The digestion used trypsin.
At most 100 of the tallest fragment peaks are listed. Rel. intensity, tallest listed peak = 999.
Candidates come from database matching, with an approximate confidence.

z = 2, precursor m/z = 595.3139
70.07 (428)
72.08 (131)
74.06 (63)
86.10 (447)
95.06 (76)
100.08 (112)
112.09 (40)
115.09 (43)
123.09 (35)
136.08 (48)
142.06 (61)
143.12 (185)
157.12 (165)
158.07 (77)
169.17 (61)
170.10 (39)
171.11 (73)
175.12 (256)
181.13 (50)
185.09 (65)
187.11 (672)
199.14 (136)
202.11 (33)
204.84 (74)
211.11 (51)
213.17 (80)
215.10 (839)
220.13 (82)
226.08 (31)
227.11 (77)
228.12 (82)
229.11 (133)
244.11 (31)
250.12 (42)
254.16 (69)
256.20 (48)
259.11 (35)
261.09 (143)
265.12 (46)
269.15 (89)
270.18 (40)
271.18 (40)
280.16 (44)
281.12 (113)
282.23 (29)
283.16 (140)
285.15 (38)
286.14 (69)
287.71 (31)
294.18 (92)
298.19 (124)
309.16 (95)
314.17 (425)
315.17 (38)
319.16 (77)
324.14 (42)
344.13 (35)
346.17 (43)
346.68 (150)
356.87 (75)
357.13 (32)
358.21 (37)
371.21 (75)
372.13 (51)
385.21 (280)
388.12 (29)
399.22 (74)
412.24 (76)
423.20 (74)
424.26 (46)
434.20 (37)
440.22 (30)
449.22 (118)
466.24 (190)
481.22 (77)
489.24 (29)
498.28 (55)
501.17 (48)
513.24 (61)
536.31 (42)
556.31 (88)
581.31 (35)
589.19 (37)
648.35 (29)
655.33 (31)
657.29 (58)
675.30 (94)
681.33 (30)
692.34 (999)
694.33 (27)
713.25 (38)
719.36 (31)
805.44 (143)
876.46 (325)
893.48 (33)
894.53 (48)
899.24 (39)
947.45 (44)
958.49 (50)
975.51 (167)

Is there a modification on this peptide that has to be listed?
No modification to report.

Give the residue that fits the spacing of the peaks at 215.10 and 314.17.
Here the gap is 99.07, a match for valine (V) with its residue mass of 99.07.

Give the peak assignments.
72.08	immonium V
86.10	immonium L/I
112.09	immonium R-NH3
171.11	internal VA
175.12	y1
187.11	a2
199.14	internal VV
215.10	b2
270.18	internal VVA
314.17	b3
315.17	b3 isotope
346.68	y6++
385.21	b4
449.22	y4-NH3
466.24	y4
498.28	b5
675.30	y6-NH3
692.34	y6
805.44	y7
876.46	y8
958.49	y9-NH3
975.51	y9

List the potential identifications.
1) DVVAIPEFGSR | 99%

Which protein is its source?
Uncharacterized protein LOC102655422 (LOC102655422, A0A7M7SS01), residues 21 to 31.

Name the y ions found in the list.
y1, y4, y6, y7, y8 and y9.